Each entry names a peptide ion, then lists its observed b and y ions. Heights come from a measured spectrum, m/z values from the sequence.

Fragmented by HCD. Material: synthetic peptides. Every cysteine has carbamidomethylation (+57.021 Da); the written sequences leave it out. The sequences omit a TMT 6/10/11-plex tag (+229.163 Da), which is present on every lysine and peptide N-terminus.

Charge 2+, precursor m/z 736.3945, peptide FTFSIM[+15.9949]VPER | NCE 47
175.12	999	y1
304.16	40	y2
324.16	40	y5²⁺
377.24	599	b1
401.21	450	y3
478.29	450	b2
500.28	180	y4
625.35	380	b3
712.39	729	b4
825.47	190	b5
972.51	10	b6

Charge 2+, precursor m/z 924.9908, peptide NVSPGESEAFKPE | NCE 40
245.11	80	y2
344.21	999	b1
443.28	549	b2
530.31	609	b3
602.37	160	y3
684.39	40	b5
749.44	90	y4
802.94	90	b11²⁺
813.43	150	b6
820.48	120	y5
900.46	70	b7
949.52	30	y6
1029.51	200	b8
1036.55	60	y7
1100.54	160	b9
1165.59	10	y8
1222.62	30	y9
1247.61	120	b10
1319.67	90	y10
1406.70	30	y11

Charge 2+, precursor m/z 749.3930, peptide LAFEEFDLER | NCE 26
175.12	470	y1
304.16	40	y2
343.25	380	b1
414.29	240	b2
417.25	999	y3
532.27	30	y4
561.36	130	b3
679.34	220	y5
690.40	200	b4
808.38	170	y6
819.45	310	b5
937.43	100	y7
966.51	90	b6
1081.54	989	b7
1084.49	210	y8
1155.53	430	y9
1194.62	130	b8
1323.67	310	b9

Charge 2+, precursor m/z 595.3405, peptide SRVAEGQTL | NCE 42
132.10	509	y1
233.15	799	y2
317.20	210	b1
322.21	120	b4²⁺
386.73	709	b5²⁺
415.24	509	b6²⁺
473.30	180	b2
479.27	999	b7²⁺
529.79	260	b8²⁺
572.37	70	b3
643.41	80	b4
772.45	220	b5
829.47	410	b6
873.48	80	y8
957.53	200	b7

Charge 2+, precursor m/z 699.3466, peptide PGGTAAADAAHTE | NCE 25
249.11	30	y2
386.17	310	y3
457.20	70	y4
528.24	180	y5
575.30	999	b11²⁺
625.82	939	b12²⁺
643.27	20	y6
684.39	50	b6
755.42	40	b7
870.45	190	b8
941.49	80	b9
1012.53	400	b10

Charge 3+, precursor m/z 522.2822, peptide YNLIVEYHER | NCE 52
175.12	210	y1
221.11	30	y3²⁺
304.16	80	y2
393.23	470	b1
441.22	60	y3
507.28	999	b2
604.28	60	y4
620.36	180	b3
733.33	30	y5
733.44	20	b4
832.39	30	y6

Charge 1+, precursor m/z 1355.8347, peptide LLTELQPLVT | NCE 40
219.13	20	y2
343.25	999	b1
456.34	609	b2
557.39	470	b3
686.43	769	b4
799.51	130	b5
927.57	60	b6

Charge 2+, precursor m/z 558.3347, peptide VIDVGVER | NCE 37
175.12	679	y1
304.16	40	y2
329.24	230	b1
403.23	20	y3
442.32	120	b2
460.25	70	y4
557.35	689	b3
559.32	999	y5
656.42	100	b4
674.35	90	y6
713.44	589	b5
787.43	210	y7
812.51	190	b6
941.55	220	b7

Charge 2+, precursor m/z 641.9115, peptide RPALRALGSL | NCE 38
132.10	60	y1
219.13	110	y2
276.16	30	y3
386.27	609	b1
412.28	180	b5²⁺
447.80	70	b6²⁺
449.28	20	y9²⁺
460.28	20	y5
483.32	30	b2
504.34	30	b7²⁺
532.85	90	b8²⁺
554.36	110	b3
576.36	210	b9²⁺
616.38	30	y6
667.45	30	b4
800.50	20	y8
897.55	999	y9

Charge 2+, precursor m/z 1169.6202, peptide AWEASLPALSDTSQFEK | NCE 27
301.21	140	b1
376.28	210	y1
487.29	120	b2
505.32	80	y2
616.33	270	b3
652.39	100	y3
687.37	240	b4
726.38	40	y11²⁺
774.40	390	b5
780.45	50	y4
782.92	10	y12²⁺
867.48	60	y5
887.48	999	b6
968.53	250	y6
984.54	20	b7
1019.52	30	y16²⁺
1055.57	80	b8
1083.55	60	y7
1168.66	120	b9
1255.69	30	b10
1283.67	60	y9
1354.71	20	y10
1370.72	90	b11
1451.76	569	y11
1564.84	40	y12
1651.87	40	y13
1722.91	50	y14

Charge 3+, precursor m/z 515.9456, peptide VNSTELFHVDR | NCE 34
175.12	310	y1
263.64	639	y4²⁺
290.15	110	y2
329.24	110	b1
337.17	260	y5²⁺
389.21	519	y3
393.72	120	y6²⁺
443.28	160	b2
458.24	30	y7²⁺
508.76	10	y8²⁺
526.27	909	y4
530.31	210	b3
552.28	10	y9²⁺
579.31	50	b8²⁺
609.30	20	y10²⁺
628.85	10	b9²⁺
631.36	260	b4
673.34	669	y5
686.36	50	b10²⁺
760.40	999	b5
786.43	230	y6
873.49	400	b6
915.47	100	y7
1016.52	20	y8
1020.56	160	b7
1217.59	10	y10